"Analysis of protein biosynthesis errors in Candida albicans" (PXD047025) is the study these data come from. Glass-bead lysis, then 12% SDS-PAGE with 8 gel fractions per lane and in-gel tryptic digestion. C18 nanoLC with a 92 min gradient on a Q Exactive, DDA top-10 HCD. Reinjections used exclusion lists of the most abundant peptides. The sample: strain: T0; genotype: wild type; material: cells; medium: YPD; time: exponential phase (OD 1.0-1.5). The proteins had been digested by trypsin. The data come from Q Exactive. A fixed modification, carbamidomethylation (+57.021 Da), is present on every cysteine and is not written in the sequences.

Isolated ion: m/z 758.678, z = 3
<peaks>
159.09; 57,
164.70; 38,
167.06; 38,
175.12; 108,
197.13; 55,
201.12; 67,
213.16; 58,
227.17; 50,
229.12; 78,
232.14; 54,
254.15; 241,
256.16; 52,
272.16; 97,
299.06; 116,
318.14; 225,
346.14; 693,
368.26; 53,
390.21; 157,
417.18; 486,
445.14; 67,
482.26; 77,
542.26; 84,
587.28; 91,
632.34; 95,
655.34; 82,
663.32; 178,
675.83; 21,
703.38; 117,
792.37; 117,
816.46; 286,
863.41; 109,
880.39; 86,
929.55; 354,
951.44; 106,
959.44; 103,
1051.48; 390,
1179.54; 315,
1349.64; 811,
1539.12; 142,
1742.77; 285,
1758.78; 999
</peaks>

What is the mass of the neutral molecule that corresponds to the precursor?
2273.012 Da, which is the difference m/z − 1.00728 multiplied by 3.

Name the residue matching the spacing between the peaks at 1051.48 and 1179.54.
The separation is 128.06, consistent with glutamine (Q) at residue mass 128.06.

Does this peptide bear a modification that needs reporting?
Yes, the peptide bears cyclisation to pyroglutamate on the N-terminus.

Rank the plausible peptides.
1) [Gln->pyro-Glu]-QAYAVAENAGHQTSAESWGTGR (confidence 99%)

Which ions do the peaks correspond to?
1758.78 → y17
346.14 → b3
417.18 → b4
1051.48 → y10
1179.54 → y11
318.14 → a3
663.32 → y6
390.21 → y4
792.37 → y7
863.41 → y8
175.12 → y1
587.28 → b6
159.09 → immonium W
232.14 → y2

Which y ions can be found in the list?
y1, y2, y4, y6, y7, y8, y10, y11 and y17.

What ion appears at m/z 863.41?
mz=863.41; ion=y8; description=the last 8 residues (AESWGTGR), charge 1+

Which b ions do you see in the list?
b3, b4 and b6.